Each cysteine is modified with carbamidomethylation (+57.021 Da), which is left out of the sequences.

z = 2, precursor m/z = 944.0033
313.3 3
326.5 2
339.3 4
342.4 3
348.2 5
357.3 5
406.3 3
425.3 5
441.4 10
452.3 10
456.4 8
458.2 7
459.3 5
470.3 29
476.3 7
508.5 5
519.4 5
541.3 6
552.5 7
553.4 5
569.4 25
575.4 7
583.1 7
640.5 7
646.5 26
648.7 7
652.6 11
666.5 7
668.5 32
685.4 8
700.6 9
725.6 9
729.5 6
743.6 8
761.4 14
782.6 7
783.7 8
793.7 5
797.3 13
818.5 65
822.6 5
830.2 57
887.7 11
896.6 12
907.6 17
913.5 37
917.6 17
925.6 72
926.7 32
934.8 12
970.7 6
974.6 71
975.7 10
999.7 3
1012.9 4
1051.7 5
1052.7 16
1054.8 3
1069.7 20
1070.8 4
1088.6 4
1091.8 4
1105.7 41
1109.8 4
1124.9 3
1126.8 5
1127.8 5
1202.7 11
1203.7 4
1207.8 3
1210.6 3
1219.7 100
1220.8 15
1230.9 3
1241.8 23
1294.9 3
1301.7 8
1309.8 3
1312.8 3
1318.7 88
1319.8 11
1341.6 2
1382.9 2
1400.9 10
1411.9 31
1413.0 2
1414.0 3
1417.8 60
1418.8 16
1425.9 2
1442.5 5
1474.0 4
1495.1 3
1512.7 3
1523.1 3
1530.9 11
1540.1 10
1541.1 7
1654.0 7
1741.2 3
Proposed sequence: IDKIVVNMGVGDAVQNSK
How sure: 0.99
Alternatives: n/a
Monoisotopic mass: 1885.9931 Da | Error: -0.6 ppm | Share of listed intensity explained: 73% | Bond coverage: 16 of 17 | Observed mass: 1885.992 Da | Residues whose order the peaks leave open: S17-K18
Annotated peaks:
b3-H2O: 339.3
y3: 348.2
b3: 357.3
b4-H2O: 452.3
y4-H2O: 458.2
b4: 470.3
y4: 476.3
b5-NH3: 552.5
b5: 569.4
y5: 575.4
a6: 640.5
y6: 646.5
b6: 668.5
y14-H2O(2+): 700.6
y7: 761.4
b7: 782.6
y8: 818.5
y16(2+): 830.2
y17(2+): 887.7
b8-NH3: 896.6
b8: 913.5
y9: 917.6
prec-H2O(2+): 934.8
b9: 970.7
y10: 974.6
y10 13C: 975.7
b10-H2O: 1051.7
b10-NH3: 1052.7
b10: 1069.7
b10 13C: 1070.8
y11-NH3: 1088.6
y11: 1105.7
b11: 1126.8
y12-NH3: 1202.7
y12-NH3 13C: 1203.7
y12: 1219.7
y12 13C: 1220.8
b12: 1241.8
b13-H2O: 1294.9
y13-NH3: 1301.7
b13: 1312.8
y13: 1318.7
y13 13C: 1319.8
b14: 1411.9
b14 13C: 1413.0
y14: 1417.8
y14 13C: 1418.8
y15: 1530.9
b16: 1654.0

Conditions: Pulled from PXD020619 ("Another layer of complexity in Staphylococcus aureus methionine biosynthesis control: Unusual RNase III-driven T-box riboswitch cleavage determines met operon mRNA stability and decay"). Derived from Staphylococcus aureus subsp. aureus str. Newman. Enzymatic digestion was performed using trypsin. Fragment masses are of low resolution, good to about 0.5 m/z.